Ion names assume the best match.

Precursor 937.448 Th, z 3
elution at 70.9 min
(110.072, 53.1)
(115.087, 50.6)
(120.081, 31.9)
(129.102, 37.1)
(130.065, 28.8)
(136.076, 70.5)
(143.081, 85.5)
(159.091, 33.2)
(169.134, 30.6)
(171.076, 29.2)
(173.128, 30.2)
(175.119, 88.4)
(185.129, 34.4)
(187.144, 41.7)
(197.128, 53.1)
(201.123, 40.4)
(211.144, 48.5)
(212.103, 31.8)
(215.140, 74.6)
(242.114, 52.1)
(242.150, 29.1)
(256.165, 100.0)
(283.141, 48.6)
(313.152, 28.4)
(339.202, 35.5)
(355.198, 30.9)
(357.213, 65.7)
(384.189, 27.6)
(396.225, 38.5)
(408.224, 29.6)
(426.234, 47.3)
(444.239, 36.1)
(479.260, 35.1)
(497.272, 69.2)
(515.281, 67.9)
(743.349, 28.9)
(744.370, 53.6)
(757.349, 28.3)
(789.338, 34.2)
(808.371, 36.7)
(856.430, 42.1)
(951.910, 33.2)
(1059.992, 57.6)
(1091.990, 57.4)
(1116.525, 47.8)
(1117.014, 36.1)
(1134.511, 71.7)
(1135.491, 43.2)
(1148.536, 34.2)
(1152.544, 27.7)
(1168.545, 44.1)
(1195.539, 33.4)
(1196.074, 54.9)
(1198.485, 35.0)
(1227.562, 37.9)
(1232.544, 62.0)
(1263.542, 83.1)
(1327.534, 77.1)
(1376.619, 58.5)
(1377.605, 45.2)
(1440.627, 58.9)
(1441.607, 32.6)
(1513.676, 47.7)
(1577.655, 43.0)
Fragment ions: 256.165: b3 | 175.119: y1 | 143.081: b2 | 1263.542: y10-CH4SO | 1327.534: y10 | 215.140: internal LT | 136.076: Imm-Y | 497.272: b6-H2O | 515.281: b6 | 357.213: b4 | 1440.627: y11 | 1376.619: y11-CH4SO | 1091.990: y17^2 | 110.072: Imm-H | 197.128: internal LT-H2O | 115.087: a2 | 1116.525: b20^2 | 1513.676: y12-CH4SO | 426.234: b5-H2O | 1577.655: y12 | 187.144: internal LT-CO | 201.123: internal LS | 1227.562: y20^2 | 808.371: y6 | 444.239: b5 | 339.202: b4-H2O | 1198.485: y9 | 185.129: internal AL | 789.338: y12^2 | 1148.536: y18^2 | 159.091: Imm-W | 173.128: internal LS-CO | 242.150: internal IQ | 757.349: y12-CH4SO^2
Leading candidate: AALTSALSIQNYHLEC(cam)TETQAWM(ox)R
Probability: 0.99
Calculated mass: 2809.3163 Da; Bond coverage: 13 of 23; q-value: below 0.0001; From protein: Spectrin beta chain, non-erythrocytic 2 (SPTBN2, O15020); Protein positions: 952-975; Species: Homo sapiens; Order not shown by the fragments: S8-Y12, C16-E18, T19-Q20, A21-M23

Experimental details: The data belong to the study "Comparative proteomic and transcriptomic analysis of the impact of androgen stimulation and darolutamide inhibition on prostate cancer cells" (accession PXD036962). Derived from Homo sapiens. Recorded for this sample: strain: VCaP; material: prostate cancer cell line. Protease used: trypsin. The fragmentation method was HCD, and the measurements were made on Q Exactive Plus.